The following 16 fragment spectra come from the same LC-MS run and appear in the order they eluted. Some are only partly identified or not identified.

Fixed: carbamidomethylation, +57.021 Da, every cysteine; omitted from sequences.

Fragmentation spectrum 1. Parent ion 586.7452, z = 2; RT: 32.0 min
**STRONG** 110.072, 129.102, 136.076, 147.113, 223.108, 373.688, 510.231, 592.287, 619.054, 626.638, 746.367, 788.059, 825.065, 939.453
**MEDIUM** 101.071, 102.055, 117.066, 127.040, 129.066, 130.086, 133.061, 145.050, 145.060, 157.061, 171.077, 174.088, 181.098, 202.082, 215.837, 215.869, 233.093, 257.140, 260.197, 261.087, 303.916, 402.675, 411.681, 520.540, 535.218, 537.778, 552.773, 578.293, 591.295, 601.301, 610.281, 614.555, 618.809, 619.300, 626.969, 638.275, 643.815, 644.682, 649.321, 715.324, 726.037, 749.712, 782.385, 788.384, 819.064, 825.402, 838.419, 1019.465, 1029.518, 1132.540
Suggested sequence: unknown
Measured neutral mass: 1171.476 Da

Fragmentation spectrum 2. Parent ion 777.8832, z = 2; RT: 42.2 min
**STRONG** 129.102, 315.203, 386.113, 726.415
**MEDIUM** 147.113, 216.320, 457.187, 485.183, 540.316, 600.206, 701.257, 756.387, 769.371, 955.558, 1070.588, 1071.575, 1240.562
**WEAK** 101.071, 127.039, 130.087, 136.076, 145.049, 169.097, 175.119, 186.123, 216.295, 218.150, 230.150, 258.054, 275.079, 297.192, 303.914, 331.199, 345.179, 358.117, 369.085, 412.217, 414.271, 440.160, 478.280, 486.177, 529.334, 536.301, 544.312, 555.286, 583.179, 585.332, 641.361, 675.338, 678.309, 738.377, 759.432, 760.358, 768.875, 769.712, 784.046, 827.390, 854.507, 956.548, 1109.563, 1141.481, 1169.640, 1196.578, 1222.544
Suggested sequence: CNQ(-nh3)VDTKPSQVPAK
Estimated probability: 65%
Alternatives: CN(-nh3)QVDTKPSQVPAK 10%; something else 25%
The fragments leave the site open.
Measured neutral mass: 1553.752 Da
What each peak is, assuming the first:
  101.071 imm(Q)
  129.102 y1-18
  130.087 y1-17
  147.113 y1
  169.097 int(PA)
  218.150 y2
  230.150 int(TK)
  258.054 b2-17
  275.079 b2
  297.192 y3-18
  315.203 y3
  345.179 int(DTK)
  358.117 a3
  369.085 b3-17
  386.113 b3
  412.217 int(PSQV)
  414.271 y4
  457.187 a4
  478.280 y9^2
  485.183 b4
  583.179 b5-17
  585.332 y11^2
  600.206 b5
  701.257 b6
  726.415 y7
  768.875 p-18^2
  769.371 p-17^2
  854.507 y8
  955.558 y9
  1070.588 y10
  1141.481 b10
  1169.640 y11
  1222.544 b11-18
  1240.562 b11

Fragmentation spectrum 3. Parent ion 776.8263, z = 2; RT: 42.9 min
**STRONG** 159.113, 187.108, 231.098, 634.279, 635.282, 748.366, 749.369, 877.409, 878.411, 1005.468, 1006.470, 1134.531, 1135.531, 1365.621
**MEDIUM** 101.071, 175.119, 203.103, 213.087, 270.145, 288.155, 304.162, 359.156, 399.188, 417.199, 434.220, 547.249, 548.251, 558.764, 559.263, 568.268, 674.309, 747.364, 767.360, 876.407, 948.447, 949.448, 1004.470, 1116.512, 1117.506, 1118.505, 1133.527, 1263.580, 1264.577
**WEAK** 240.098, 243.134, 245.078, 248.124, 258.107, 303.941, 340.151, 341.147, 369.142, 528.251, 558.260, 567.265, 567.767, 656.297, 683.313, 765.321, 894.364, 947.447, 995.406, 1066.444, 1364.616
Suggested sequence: ELDEATESN(deam)EAMGR
Estimated probability: 85%
Alternatives: something else 15%
Precursor mass error: +1.4 ppm
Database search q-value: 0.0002
Measured neutral mass: 1551.638 Da
What each peak is:
  175.119 y1
  243.134 b2
  340.151 b3-18
  417.199 y4-17
  434.220 y4
  765.321 y7
  894.364 y8
  995.406 y9
  1066.444 y10

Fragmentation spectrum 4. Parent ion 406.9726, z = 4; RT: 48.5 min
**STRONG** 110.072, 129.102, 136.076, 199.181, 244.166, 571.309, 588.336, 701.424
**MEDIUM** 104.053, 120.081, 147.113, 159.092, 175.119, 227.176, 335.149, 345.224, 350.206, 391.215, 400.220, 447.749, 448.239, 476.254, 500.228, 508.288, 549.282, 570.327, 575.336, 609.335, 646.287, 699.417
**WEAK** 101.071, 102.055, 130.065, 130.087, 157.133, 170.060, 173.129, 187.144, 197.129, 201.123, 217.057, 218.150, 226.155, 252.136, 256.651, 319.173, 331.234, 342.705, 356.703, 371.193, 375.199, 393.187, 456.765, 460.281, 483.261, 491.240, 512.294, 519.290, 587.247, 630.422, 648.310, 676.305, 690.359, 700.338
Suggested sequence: RAPHLHSLYTLCR picked at isotope +1
Estimated probability: 99%
Alternatives: none found
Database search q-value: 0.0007
Measured neutral mass: 1623.861 Da (M+1 peak)
What each peak is:
  110.072 imm(H)
  136.076 imm(Y)
  175.119 y1
  335.149 y2
  356.703 b6^2
  391.215 b7-18^2
  400.220 b7^2
  447.749 b8-18^2
  448.239 y3
  456.765 b8^2
  549.282 y4
  575.336 b5
  690.359 y11-17^2

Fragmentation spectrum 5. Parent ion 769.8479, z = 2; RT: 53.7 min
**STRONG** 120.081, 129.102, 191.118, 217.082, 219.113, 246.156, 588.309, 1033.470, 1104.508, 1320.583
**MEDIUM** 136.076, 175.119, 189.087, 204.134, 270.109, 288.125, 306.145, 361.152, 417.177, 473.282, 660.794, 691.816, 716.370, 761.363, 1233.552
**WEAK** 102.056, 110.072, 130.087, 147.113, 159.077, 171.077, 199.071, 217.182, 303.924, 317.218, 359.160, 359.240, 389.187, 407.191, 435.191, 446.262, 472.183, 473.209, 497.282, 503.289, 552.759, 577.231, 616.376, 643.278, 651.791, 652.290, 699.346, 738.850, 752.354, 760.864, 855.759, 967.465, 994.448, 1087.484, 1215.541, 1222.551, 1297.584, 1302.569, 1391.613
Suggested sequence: FASEAN(-nh3)GYQDNIAR
Estimated probability: 70%
Alternatives: something else 30%
Measured neutral mass: 1537.681 Da
What each peak is:
  102.056 imm(E)
  120.081 imm(F)
  136.076 imm(Y)
  159.077 int(AS)
  175.119 y1
  189.087 int(SE-28)
  191.118 a2
  199.071 int(SE-18)
  217.082 int(SE)
  219.113 b2
  246.156 y2
  306.145 b3
  359.240 y3
  407.191 a4
  417.177 b4-18
  435.191 b4
  473.282 y4
  552.759 y10^2
  588.309 y5
  651.791 y12-18^2
  652.290 y12-18^2+i
  660.794 y12^2
  699.346 y6-17
  716.370 y6
  1033.470 y9
  1087.484 y10-17
  1104.508 y10
  1215.541 y11-18
  1233.552 y11
  1302.569 y12-18
  1320.583 y12
  1391.613 y13

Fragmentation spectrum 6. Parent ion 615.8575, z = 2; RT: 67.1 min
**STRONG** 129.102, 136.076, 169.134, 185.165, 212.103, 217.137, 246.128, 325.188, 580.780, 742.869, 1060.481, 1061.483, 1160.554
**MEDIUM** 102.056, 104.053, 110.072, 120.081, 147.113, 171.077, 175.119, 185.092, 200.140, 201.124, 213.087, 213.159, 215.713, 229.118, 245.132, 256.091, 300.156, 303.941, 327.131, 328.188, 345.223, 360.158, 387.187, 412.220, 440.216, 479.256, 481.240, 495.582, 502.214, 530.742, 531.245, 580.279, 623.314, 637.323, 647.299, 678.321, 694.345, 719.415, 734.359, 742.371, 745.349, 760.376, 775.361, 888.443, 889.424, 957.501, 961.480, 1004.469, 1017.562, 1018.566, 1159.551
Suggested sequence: VLDALNSVK(carb)TK
Estimated probability: 35%
Alternatives: something else 65%
Measured neutral mass: 1229.700 Da
What each peak is:
  129.102 y1-18
  147.113 y1
  185.165 a2
  213.159 b2
  328.188 b3
  719.415 y6
  1018.566 y9

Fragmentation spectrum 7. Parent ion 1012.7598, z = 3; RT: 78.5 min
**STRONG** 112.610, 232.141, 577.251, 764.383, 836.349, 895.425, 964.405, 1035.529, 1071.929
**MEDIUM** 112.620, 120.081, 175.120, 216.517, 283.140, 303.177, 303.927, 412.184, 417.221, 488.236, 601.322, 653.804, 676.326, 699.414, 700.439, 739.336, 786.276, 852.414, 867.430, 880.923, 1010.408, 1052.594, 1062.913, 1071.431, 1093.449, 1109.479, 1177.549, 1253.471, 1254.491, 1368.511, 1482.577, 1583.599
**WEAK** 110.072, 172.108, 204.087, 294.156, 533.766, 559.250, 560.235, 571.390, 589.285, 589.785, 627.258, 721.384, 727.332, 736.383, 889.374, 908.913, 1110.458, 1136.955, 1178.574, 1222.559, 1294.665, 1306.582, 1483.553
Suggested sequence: (carb)-LHGHLYMPGQEFTNDCEQCVCNAGR
Estimated probability: 90%
Alternatives: none found
Precursor mass error: +1.5 ppm
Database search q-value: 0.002
Measured neutral mass: 3035.258 Da
What each peak is:
  110.072 imm(H)
  120.081 imm(F)
  175.120 y1
  232.141 y2
  283.140 int(PGQ)
  294.156 b2
  303.177 y3
  412.184 int(PGQE)
  417.221 y4
  488.236 b4
  559.250 int(PGQEF)
  577.251 y5
  589.285 b10^2
  589.785 b10^2+i
  601.322 b5
  653.804 b11^2
  676.326 y6
  727.332 b12^2
  764.383 b6
  836.349 y7
  867.430 a7
  895.425 b7
  964.405 y8
  1062.913 y18-17^2
  1071.431 y18^2
  1071.929 y18^2+i
  1093.449 y9
  1136.955 y19^2
  1177.549 b10
  1253.471 y10
  1368.511 y11
  1583.599 y13

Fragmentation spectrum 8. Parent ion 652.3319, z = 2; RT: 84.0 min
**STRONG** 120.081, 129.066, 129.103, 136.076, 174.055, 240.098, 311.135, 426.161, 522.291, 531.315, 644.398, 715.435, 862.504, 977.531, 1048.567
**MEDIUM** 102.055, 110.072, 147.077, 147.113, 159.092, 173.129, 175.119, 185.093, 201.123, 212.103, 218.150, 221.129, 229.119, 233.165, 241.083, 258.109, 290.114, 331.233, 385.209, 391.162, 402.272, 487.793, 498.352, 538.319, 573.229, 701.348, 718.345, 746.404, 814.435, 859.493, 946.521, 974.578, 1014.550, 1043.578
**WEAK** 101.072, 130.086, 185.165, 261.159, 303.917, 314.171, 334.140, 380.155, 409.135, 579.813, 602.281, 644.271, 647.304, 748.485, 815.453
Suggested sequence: AW(diox)TVLVEYYK
Estimated probability: 40%
Alternatives: something else 60%
Measured neutral mass: 1302.649 Da
What each peak is:
  102.055 imm(E)
  129.103 y1-18
  130.086 y1-17
  136.076 imm(Y)
  147.113 y1
  159.092 imm(W)
  290.114 b2
  391.162 b3
  602.281 y4
  701.348 y5
  814.435 y6
  1014.550 y8

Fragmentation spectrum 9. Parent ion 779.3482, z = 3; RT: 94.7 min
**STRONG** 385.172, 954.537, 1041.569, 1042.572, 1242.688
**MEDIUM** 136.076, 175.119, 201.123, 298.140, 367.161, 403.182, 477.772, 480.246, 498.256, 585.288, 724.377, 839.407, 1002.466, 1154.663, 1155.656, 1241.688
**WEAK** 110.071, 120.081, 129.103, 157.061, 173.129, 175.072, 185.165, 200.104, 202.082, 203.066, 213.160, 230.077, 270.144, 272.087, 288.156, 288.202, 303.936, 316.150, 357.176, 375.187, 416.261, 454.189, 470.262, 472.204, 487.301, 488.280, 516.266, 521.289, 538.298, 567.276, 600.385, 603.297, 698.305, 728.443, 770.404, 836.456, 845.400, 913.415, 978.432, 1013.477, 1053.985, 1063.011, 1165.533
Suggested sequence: NDPENKNDPFYYDWYSLR
Estimated probability: 90%
Alternatives: none found
Precursor mass error: +2.0 ppm
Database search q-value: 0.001
Measured neutral mass: 2335.023 Da
What each peak is:
  120.081 imm(F)
  136.076 imm(Y)
  175.119 y1
  202.082 a2
  230.077 b2
  288.202 y2
  538.298 y4
  698.305 b6
  724.377 y5
  839.407 y6
  1002.466 y7
  1053.985 y16^2
  1165.533 y8

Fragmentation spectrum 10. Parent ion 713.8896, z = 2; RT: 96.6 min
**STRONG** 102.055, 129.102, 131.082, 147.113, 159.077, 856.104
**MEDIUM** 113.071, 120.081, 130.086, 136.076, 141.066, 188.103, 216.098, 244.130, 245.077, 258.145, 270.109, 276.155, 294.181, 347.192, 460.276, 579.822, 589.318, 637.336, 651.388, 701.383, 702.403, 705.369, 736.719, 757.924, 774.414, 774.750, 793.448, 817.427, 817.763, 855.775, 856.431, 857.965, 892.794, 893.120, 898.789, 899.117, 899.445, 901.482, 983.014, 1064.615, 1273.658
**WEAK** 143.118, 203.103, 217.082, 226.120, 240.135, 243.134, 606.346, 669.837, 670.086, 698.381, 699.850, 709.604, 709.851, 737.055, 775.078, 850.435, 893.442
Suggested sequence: NTFN(deam)GKLPFLFK
Estimated probability: 70%
Alternatives: something else 30%
Measured neutral mass: 1425.765 Da
What each peak is:
  120.081 imm(F)
  129.102 y1-18
  130.086 y1-17
  147.113 y1
  188.103 a2
  216.098 b2
  294.181 y2
  606.346 y10^2
  651.388 y5
  1064.615 y9

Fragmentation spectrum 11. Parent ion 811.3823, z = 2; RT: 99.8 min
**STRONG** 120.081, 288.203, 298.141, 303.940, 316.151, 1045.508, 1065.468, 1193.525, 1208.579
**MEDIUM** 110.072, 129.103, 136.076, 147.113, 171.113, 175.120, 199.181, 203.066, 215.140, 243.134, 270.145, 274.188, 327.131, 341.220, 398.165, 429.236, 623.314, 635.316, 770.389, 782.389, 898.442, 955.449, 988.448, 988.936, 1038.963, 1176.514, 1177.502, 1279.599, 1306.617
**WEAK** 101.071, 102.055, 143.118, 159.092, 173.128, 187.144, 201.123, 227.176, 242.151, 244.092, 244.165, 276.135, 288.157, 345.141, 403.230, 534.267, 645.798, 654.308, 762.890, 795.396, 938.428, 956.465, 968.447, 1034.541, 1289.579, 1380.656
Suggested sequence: DSLLQD(-h2o)GEFTMDLR
Estimated probability: 90%
Alternatives: none found
Precursor mass error: +2.9 ppm
Measured neutral mass: 1620.750 Da
What each peak is:
  101.071 imm(Q)
  102.055 imm(E)
  120.081 imm(F)
  173.128 int(SL-28)
  175.120 y1
  199.181 int(LL-28)
  201.123 int(SL)
  203.066 b2
  227.176 int(LL)
  242.151 int(LQ)
  288.157 a3
  288.203 y2
  298.141 b3-18
  316.151 b3
  403.230 y3
  429.236 b4
  534.267 y4
  635.316 y5
  654.308 b6
  782.389 y6
  968.447 y8
  1065.468 y9
  1176.514 y10-17
  1193.525 y10
  1289.579 y11-17
  1306.617 y11

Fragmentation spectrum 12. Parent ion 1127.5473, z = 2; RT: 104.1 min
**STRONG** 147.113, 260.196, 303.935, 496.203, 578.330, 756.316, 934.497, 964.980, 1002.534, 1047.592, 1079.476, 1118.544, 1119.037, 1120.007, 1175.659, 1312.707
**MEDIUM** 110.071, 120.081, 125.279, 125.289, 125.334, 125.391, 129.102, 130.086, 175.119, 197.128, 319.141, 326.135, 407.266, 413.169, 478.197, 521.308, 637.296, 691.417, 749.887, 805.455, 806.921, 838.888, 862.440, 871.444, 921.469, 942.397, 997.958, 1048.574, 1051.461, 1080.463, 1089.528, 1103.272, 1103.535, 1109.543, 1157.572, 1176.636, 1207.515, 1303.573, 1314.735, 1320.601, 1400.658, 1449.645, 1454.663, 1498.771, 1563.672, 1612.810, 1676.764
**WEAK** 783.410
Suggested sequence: VN(-nh3)ESTQNWHQLENIGNFIK
Estimated probability: 70%
Alternatives: something else 30%
Measured neutral mass: 2253.080 Da
What each peak is:
  110.071 imm(H)
  120.081 imm(F)
  129.102 y1-18
  130.086 y1-17
  147.113 y1
  260.196 y2
  319.141 int(GNF)
  326.135 b3
  407.266 y3
  413.169 b4
  496.203 b5-18
  521.308 y4
  578.330 y5
  691.417 y6
  749.887 y12^2
  756.316 b7
  805.455 y7
  806.921 y13^2
  838.888 b14^2
  862.440 y14-17^2
  921.469 y15^2
  934.497 y8
  942.397 b8
  964.980 y16^2
  997.958 b17^2
  1047.592 y9
  1118.544 p-18^2
  1119.037 p-17^2
  1175.659 y10
  1207.515 b10
  1303.573 b11-17
  1312.707 y11
  1320.601 b11
  1449.645 b12
  1498.771 y12
  1563.672 b13
  1612.810 y13
  1676.764 b14

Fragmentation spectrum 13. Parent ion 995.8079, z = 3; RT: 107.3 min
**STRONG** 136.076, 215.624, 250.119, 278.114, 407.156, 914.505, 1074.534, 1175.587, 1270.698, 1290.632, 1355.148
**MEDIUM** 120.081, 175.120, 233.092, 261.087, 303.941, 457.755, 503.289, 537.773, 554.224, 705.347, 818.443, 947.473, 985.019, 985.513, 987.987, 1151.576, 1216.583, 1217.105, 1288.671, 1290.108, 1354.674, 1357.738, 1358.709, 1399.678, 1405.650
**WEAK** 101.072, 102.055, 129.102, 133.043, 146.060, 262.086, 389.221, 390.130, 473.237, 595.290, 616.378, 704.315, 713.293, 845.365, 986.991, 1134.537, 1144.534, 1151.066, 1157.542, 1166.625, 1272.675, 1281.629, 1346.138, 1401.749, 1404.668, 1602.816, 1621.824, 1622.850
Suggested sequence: NYEFMW(diox)NPHLGYILTCPSNLGTGLR
Estimated probability: 85%
Alternatives: something else 15%
Precursor mass error: +2.3 ppm
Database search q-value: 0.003
Measured neutral mass: 2984.402 Da
What each peak is:
  102.055 imm(E)
  120.081 imm(F)
  133.043 imm(C(cam))
  136.076 imm(Y)
  175.120 y1
  250.119 a2
  261.087 b2-17
  262.086 int(TC)
  278.114 b2
  390.130 b3-17
  407.156 b3
  457.755 y9^2
  503.289 y5
  537.773 y10^2
  554.224 b4
  616.378 y6
  914.505 y9
  985.019 y18^2
  985.513 y18^2+i
  1074.534 y10
  1151.066 y20^2
  1151.576 y20^2+i
  1175.587 y11
  1216.583 y21^2
  1281.629 y22-17^2
  1288.671 y12
  1290.108 y22^2
  1346.138 y23-17^2
  1354.674 y23^2
  1401.749 y13
  1621.824 y15

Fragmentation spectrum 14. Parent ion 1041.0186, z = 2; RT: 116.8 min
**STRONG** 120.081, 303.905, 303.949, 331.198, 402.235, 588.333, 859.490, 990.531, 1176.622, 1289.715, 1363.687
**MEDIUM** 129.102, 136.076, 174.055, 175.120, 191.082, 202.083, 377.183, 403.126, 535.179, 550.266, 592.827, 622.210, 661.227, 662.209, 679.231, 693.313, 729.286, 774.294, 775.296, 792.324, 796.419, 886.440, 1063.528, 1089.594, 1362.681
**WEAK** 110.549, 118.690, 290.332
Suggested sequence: DSW(diox)NSGIISVMSALSVAPSK
Estimated probability: 85%
Alternatives: something else 15%
Precursor mass error: +3.8 ppm
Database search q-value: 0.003
Measured neutral mass: 2080.023 Da
What each peak is:
  129.102 y1-18
  202.083 int(NS)
  331.198 y3
  402.235 y4
  403.126 b3-18
  535.179 b4
  588.333 y6
  622.210 b5
  661.227 b6-18
  662.209 b6-17
  679.231 b6
  775.296 b7-17
  859.490 y9
  990.531 y10
  1089.594 y11
  1176.622 y12
  1289.715 y13

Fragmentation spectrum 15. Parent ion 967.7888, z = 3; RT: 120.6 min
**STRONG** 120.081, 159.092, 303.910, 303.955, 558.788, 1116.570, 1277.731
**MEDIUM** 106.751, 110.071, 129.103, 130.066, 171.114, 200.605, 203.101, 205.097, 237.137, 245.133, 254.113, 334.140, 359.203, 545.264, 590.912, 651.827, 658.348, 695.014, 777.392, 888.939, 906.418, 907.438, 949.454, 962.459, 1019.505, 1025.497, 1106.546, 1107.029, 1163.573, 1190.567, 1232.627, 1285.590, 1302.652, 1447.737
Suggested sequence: FGEENIEVYHSFFWPLEW(diox)TVPSR
Estimated probability: 40%
Alternatives: something else 60%
Measured neutral mass: 2900.345 Da
What each peak is:
  110.071 imm(H)
  120.081 imm(F)
  159.092 imm(W)
  205.097 b2
  334.140 b3
  359.203 y3
  558.788 y9^2
  651.827 y10^2
  777.392 y6
  906.418 y7
  1019.505 y8
  1106.546 y17^2
  1116.570 y9
  1302.652 y10

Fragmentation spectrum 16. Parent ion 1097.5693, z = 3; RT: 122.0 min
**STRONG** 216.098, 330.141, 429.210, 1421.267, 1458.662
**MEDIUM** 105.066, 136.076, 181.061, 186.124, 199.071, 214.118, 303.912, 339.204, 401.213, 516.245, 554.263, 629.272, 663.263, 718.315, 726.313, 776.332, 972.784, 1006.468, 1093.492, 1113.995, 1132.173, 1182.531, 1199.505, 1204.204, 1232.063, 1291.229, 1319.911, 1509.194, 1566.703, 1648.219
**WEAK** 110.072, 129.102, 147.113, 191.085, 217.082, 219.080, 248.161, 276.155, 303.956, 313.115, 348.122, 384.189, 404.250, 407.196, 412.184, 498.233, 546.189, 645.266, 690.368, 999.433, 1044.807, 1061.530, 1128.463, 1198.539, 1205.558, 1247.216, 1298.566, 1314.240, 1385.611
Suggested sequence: EYLVSLINAHSLDPATLYEVEELETATIR picked at isotope +1
Estimated probability: 40%
Alternatives: something else 60%
Measured neutral mass: 3289.686 Da (M+1 peak)
What each peak is:
  110.072 imm(H)
  136.076 imm(Y)
  186.124 y3-18^2
  690.368 y6
  1061.530 y9

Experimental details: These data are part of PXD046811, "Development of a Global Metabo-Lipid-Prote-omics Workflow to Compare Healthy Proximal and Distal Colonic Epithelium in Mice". Sample source (organism): Mus musculus. Experimental condition: genotype: wild type; health: healthy. Proteins were digested with trypsin. Acquisition details: instrument Q Exactive HF-X, fragmentation HCD.